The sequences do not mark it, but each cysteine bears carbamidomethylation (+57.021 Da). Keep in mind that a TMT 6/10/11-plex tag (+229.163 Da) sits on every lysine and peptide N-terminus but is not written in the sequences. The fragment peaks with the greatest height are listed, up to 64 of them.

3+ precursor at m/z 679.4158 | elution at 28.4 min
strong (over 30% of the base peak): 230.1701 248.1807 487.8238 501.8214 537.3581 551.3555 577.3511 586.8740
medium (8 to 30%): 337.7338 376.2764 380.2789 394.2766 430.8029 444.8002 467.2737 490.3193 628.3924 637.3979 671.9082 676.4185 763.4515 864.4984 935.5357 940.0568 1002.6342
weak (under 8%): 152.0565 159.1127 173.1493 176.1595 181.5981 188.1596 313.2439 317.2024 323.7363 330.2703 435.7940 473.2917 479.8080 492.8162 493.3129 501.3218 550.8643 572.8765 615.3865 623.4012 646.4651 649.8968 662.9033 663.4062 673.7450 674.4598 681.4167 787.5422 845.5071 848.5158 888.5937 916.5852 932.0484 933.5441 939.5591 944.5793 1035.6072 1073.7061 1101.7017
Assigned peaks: 376.28 y1, 490.32 y2, 577.35 y3, 676.42 y4, 763.45 y5, 864.50 y6, 935.54 y7, 317.20 b1, 674.46 b2, 337.73 b2^2, 787.54 b3, 394.28 b3^2, 888.59 b4, 444.80 b4^2, 1002.63 b5, 501.82 b5^2, 1101.70 b6, 551.36 b6^2, 586.87 b7^2, 637.40 b8^2, 473.29 y2-17, 435.79 b4-18^2, 492.82 b5-18^2, 493.31 b5-17^2, 628.39 b8-18^2, 671.91 b9-18^2, 646.47 a2, 1073.71 a6, 673.75 prec-17^3, 230.17 cleaved tag
Best hit: SKLTNVATSVSNK
Probability: 0.99
PTMs: only the fixed ones
Calculated monoisotopic mass: 2035.2246 Da
Precursor error: +0.5 ppm
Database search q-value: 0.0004
Protein: Vesicular inhibitory amino acid transporter (Slc32a1, O35458)
Residues: 7-19
Species: Rattus norvegicus
Precursor neutral mass: 2035.226 Da
Residues the ladder does not order: none

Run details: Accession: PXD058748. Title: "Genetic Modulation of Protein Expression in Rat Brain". Source organism: Rattus norvegicus. The sample: material: whole brain. Peptides were generated by digestion with trypsin. The instrument was Orbitrap Fusion, and the fragmentation method was HCD.